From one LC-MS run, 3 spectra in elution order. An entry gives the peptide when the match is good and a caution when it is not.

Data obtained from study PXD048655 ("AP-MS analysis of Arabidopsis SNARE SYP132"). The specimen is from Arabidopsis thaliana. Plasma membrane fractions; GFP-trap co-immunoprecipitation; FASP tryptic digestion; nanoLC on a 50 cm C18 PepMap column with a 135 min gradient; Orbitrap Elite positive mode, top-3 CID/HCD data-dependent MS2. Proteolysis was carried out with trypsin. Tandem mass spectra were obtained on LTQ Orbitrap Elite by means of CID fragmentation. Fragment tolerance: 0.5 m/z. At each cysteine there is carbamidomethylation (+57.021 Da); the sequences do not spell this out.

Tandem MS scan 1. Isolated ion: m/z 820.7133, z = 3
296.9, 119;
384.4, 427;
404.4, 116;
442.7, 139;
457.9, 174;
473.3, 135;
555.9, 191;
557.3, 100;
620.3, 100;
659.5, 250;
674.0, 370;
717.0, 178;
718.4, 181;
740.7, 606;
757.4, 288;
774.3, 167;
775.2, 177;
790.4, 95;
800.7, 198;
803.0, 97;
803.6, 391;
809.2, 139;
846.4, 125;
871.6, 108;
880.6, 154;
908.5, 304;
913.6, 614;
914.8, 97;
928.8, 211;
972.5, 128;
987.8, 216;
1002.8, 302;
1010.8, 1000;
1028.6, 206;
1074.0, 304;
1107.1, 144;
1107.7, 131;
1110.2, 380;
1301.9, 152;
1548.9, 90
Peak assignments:
y4+	404.4
y9+	913.6
y10+	1028.6
y19+++	674.0
y20++	1074.0
b12++	659.5
b13++	717.0
b14++	774.3
b15++	803.0
b21++	1107.1
y9+ 13C	914.8
Peptide matches:
1. LEAQGGKEGKEW[+3.9949]DDGAEHDGVTK (0.35)
2. something else (0.65)
Precursor neutral mass: 2459.118 Da

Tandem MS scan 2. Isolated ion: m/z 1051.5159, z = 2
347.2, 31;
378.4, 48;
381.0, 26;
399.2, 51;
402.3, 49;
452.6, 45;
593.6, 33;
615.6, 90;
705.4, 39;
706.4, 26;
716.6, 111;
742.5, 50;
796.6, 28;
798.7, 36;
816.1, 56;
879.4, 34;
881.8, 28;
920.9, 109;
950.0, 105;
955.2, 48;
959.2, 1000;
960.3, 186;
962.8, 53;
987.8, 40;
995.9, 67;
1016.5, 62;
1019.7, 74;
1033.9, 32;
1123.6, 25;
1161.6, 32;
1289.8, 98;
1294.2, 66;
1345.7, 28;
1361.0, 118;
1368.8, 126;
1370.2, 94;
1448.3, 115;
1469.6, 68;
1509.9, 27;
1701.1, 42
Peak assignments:
y5+	615.6
y6+	716.6
y8+	962.8
y9+	1033.9
y11+	1289.8
y12+	1361.0
y18++	959.2
b8+	742.5
b17+	1701.1
y7-NH3+	798.7
b9-NH3+	796.6
b12-NH3+	1123.6
b14-H2O+	1368.8
Peptide matches:
1. ANPN[+0.9840]ADASAQQAFVTNVINR (0.75)
2. something else (0.25)
Precursor neutral mass: 2101.017 Da

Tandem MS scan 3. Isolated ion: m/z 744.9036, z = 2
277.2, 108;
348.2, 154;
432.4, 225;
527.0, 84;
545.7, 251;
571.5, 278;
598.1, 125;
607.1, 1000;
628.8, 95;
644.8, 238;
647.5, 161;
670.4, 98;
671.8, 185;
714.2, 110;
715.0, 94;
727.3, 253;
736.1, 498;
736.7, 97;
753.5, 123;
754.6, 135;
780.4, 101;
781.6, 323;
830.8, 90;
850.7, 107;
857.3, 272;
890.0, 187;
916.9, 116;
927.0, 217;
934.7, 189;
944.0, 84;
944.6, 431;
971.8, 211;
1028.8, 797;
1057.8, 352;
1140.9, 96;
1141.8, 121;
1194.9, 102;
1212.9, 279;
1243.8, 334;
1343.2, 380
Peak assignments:
y3+	432.4
y4+	545.7
y5+	644.8
y6+	781.6
y7+	971.8
y8+	1028.8
y9+	1141.8
y9++	571.5
y10+	1212.9
y10++	607.1
y11++	671.8
b2+	277.2
b3+	348.2
b8+	944.6
b9+	1057.8
b10+	1243.8
b11+	1343.2
p-H2O++	736.1
Peptide matches:
1. FEALGW[+3.9949]HVIWVK (0.90)
Intensity explained: 68%
Precursor neutral mass: 1487.793 Da
Order not shown by the fragments: none